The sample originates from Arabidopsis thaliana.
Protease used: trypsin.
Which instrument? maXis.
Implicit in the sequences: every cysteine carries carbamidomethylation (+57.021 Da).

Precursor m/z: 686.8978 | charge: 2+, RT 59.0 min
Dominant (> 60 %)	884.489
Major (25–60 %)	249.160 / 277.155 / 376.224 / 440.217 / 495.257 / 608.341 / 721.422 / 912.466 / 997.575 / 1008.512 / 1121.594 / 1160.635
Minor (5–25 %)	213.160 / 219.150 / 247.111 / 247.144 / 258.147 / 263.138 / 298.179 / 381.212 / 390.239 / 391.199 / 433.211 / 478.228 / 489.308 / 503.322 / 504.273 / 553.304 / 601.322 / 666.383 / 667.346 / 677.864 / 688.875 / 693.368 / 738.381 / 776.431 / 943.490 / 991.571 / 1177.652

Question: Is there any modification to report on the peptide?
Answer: No reportable modification.

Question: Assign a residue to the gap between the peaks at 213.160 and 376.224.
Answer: With a residue mass of 163.063, tyrosine (Y) matches the gap of 163.064.

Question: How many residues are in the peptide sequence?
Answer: Residue count: 11.

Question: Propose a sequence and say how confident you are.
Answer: LVYLYLINYAK (prob. 99%)

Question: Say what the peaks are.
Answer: 381.212 = y3 +YAK; 495.257 = y4 +N; 608.341 = y5 +I; 721.422 = y6 +L; 884.489 = y7 +Y; 997.575 = y8 +L; 1160.635 = y9 +Y; 213.160 = b2 +LV; 376.224 = b3 +Y; 489.308 = b4 +L; 478.228 = y4-NH3; 249.160 = int YL-CO; 263.138 = int VY; 277.155 = int YL; 390.239 = int LYL; 391.199 = int INY; 440.217 = int YLY; 503.322 = int LYLI; 553.304 = int YLYL

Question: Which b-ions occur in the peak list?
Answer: b2, b3 and b4.